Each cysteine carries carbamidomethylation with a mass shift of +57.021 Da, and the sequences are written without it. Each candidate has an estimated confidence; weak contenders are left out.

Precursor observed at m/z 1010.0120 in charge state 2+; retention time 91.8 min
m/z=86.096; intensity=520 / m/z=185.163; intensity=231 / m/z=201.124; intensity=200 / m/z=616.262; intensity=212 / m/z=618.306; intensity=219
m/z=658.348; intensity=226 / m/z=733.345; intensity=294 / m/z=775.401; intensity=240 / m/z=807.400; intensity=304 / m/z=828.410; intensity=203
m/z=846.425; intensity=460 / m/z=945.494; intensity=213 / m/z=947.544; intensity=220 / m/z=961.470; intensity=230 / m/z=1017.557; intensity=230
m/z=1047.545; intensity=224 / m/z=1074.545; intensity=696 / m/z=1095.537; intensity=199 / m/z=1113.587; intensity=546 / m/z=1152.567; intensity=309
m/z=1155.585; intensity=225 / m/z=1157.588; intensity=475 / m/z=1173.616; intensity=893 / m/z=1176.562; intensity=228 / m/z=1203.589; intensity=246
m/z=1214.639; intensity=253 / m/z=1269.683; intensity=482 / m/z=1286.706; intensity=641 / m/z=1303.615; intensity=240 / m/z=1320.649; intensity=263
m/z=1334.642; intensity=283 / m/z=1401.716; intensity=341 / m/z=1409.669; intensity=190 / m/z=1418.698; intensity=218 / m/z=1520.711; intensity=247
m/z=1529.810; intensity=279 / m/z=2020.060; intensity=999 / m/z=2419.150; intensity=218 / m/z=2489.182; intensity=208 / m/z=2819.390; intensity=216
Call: VTLSTTM(ox)GPGLVIDQGSLDV
Confidence in the match: 90%
Precursor mass error: -7.3 ppm | Matched intensity: 47% | Bonds covered: 9 of 19 | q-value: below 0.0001 | Organism: Pseudomonas fluorescens | Residues the ladder does not order: V1-T2, L3-M7, P9-G10, G16-V20
Annotated peaks: 1173.616 is b12 | 1074.545 is b11 | 1286.706 is b13 | 86.096 is imm(L/I) | 1269.683 is y13 | 846.425 is y8 | 1401.716 is b14 | 807.400 is b8 | 733.345 is y7 | 1529.810 is b15 | 961.470 is b10 | 1155.585 is b12-H2O | 618.306 is y6 | 945.494 is y9 | 828.410 is y8-H2O | 201.124 is b2

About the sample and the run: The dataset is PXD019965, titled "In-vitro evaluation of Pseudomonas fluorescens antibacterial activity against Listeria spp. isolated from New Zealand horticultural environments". Species: Pseudomonas fluorescens. Sample details: material: cells; medium: BHI broth; time: 24 h growth; extract: whole-cell lysate, tryptic digest. Digestion of the proteins employed trypsin. The mass spectrometer was TripleTOF 6600.